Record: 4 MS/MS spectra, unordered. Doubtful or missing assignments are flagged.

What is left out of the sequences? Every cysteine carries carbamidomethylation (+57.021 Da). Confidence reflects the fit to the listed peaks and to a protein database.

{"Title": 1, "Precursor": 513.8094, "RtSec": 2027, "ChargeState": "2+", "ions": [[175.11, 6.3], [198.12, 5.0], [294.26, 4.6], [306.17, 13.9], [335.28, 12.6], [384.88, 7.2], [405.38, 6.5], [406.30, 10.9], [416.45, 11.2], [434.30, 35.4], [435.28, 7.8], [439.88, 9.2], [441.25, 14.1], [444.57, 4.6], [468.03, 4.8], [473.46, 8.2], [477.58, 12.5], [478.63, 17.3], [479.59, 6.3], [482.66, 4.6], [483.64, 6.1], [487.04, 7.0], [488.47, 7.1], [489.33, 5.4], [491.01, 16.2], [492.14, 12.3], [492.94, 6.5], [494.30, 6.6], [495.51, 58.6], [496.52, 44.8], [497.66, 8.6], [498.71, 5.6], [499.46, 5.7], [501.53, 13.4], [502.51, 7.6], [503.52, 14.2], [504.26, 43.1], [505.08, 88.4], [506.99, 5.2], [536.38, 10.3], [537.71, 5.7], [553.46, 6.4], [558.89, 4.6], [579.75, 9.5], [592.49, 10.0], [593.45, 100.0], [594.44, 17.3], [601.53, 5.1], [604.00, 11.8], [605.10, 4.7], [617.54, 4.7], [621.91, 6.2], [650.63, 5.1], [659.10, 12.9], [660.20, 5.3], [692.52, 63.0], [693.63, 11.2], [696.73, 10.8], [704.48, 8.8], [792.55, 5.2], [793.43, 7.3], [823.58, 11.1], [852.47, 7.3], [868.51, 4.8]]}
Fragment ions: nothing assigned
Ranking: unidentified
Measured neutral mass: 1025.604 Da

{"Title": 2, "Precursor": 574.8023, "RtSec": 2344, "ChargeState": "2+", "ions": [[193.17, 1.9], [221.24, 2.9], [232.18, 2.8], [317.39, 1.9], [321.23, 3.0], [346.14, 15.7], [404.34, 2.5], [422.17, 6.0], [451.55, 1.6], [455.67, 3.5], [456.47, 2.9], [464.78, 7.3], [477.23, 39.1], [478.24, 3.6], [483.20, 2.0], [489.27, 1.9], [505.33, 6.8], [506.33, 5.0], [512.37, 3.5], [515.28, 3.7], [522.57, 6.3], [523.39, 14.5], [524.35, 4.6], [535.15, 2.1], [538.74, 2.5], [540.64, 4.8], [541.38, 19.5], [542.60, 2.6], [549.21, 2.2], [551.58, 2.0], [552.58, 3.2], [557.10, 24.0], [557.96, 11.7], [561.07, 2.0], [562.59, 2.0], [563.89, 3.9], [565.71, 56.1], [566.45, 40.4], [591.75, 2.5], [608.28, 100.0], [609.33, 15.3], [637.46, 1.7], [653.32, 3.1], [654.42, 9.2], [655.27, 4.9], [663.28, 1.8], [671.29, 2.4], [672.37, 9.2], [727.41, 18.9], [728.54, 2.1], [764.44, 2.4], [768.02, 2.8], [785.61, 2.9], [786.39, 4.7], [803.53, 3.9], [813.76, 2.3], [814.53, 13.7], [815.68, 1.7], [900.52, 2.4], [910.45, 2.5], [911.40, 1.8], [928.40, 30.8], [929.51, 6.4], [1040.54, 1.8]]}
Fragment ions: nothing assigned
Ranking: unidentified
Measured neutral mass: 1147.590 Da

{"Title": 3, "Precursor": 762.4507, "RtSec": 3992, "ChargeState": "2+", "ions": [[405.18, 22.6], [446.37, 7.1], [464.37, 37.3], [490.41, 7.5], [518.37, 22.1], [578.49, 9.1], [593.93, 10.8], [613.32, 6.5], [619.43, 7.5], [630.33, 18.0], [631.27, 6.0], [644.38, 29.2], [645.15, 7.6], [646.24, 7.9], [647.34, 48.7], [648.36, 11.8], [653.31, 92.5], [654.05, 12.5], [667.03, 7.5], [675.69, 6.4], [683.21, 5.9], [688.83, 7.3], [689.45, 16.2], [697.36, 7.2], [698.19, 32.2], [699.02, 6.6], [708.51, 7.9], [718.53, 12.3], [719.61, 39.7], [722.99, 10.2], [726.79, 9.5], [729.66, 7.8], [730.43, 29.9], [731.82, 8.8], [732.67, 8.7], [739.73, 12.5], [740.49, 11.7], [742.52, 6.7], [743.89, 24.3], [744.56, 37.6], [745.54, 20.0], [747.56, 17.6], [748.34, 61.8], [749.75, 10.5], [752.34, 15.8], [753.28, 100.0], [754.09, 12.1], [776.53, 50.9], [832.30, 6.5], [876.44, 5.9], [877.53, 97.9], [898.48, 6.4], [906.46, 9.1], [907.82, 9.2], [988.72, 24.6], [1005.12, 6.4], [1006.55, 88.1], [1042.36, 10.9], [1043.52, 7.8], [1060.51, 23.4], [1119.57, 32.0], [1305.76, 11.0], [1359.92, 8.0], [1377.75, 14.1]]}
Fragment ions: nothing assigned
Ranking: unidentified
Measured neutral mass: 1522.887 Da

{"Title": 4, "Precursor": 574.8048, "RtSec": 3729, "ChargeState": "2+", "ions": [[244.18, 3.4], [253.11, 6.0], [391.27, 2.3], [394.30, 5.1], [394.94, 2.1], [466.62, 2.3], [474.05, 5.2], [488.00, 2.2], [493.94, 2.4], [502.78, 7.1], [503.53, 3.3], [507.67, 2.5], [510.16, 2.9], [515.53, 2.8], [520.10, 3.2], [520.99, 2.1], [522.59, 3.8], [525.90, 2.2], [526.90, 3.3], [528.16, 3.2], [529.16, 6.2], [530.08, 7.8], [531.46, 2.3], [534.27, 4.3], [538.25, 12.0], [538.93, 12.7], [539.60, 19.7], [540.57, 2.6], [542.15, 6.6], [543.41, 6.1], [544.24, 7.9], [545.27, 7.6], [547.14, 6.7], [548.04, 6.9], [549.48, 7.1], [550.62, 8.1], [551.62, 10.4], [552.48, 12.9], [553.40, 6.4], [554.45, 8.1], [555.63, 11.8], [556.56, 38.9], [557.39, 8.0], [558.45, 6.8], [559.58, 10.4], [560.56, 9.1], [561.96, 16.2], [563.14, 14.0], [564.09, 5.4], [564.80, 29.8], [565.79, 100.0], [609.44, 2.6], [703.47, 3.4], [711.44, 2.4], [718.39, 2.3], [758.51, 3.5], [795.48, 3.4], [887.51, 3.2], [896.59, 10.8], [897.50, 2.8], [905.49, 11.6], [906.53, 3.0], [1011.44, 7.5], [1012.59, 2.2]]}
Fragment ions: nothing assigned
Ranking: unidentified
Measured neutral mass: 1147.595 Da

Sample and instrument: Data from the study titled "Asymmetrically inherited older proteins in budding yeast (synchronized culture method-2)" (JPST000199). The origin of the sample is Saccharomyces cerevisiae. Proteins were proteolysed with trypsin. The instrument used was LTQ Orbitrap. The fragment scans are low resolution (about ±0.5 m/z).